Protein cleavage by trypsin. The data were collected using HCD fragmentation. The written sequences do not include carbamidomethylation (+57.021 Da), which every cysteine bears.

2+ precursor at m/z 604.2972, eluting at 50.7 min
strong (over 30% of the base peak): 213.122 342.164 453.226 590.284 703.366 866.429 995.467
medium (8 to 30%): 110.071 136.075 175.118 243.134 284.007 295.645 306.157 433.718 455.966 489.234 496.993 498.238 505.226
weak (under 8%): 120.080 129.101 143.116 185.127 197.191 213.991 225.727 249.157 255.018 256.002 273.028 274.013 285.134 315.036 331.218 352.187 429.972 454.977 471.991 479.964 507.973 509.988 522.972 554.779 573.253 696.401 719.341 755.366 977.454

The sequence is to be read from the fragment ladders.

With m/z 604.2972 and charge 2+, the precursor has a neutral mass of 1206.580 Da.

We read the y series from the C-terminus, starting from water plus a proton (19.018):
y1 175.118: +156.100 = R
y2 306.157: +131.039 = M
y3 453.226: +147.069 = F
y4 590.284: +137.058 = H
y5 703.366: +113.082 = L/I
y6 866.429: +163.063 = Y
y7 995.467: +129.038 = E
Going from the last y ion to the whole peptide (MH+): 212.12 = an unresolved gap

b ions in order from the N-terminus, measured from a proton (1.007):
b 213.122: +212.115 = an unresolved gap
b 342.164: +129.042 = E
b 505.226: +163.062 = Y
b 755.366: +250.140 = a gap that fits H + L/I (order open)
The gap from the last b ion to the whole peptide (MH+, less water) is 434.21, which corresponds to an unresolved gap

Partial sequence: [212.115]EYLHFMR. Read L as L or I.

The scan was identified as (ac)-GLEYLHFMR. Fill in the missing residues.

(ac)-GL weighs 212.116, for the gap of 212.115.
Calculated mass 1206.586 Da; observed 1206.580 Da.

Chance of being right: 99%
Peak labels: imm H (110.07), imm F (120.08), imm Y (136.08), y1 (175.12), a2 (185.13), b2 (213.12), internal-LE (243.13), internal-HF (285.13), y4++ (295.65), y2 (306.16), b3 (342.16), y5++ (352.19), y6++ (433.72), y3 (453.23), y7-H2O++ (489.23), y7++ (498.24), b4 (505.23), y8++ (554.78), y4-NH3 (573.25), y4 (590.28), y5 (703.37), b6 (755.37), y6 (866.43), y7-H2O (977.45), y7 (995.47)